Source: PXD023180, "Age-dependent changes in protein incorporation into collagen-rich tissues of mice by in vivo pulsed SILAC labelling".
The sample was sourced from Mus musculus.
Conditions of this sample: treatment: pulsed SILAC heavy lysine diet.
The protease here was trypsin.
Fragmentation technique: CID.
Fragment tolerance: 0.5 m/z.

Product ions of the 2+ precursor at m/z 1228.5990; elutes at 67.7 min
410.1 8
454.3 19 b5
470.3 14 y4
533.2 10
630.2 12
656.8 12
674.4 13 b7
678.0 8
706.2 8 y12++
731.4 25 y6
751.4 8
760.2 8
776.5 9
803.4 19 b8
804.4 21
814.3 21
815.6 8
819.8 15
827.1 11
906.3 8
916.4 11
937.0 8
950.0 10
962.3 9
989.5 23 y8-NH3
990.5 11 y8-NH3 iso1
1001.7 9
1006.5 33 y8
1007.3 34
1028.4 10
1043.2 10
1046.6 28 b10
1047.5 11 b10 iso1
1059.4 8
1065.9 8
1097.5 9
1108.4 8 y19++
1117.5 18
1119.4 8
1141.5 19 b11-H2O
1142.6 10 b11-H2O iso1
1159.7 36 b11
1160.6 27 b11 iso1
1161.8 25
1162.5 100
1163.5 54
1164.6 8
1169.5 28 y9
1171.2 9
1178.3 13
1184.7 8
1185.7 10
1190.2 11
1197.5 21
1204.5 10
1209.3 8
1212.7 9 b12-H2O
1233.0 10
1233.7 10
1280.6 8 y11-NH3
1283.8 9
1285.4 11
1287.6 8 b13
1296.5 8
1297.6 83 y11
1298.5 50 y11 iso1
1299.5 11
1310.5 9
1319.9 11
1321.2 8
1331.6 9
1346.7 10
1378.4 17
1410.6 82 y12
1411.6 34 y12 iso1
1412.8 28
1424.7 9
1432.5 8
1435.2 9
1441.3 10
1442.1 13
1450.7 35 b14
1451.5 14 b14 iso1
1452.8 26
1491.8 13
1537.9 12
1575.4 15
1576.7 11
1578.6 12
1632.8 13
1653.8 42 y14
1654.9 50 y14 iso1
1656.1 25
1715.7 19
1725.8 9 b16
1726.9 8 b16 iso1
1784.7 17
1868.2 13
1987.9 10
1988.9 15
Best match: GALVLGYEGWLAGYQM[+15.9949]NFETSK[+6.0201]
ID confidence: secure, 99%
Modifications: oxidation on M16 and a heavy SILAC label on K22 | Molecular formula: C106[13C]6H164N26O34S | Monoisotopic mass: 2455.1825 Da | Precursor error: +0.4 ppm | Intensity explained: 44% | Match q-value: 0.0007 | Protein's organism: Mus musculus | Neutral mass: 2455.183 Da | Stretches of unproven order: G1-L3, V4-L5, G6-Y7, G9-W10, A12-G13, Q15-M16, N17-F18, E19-K22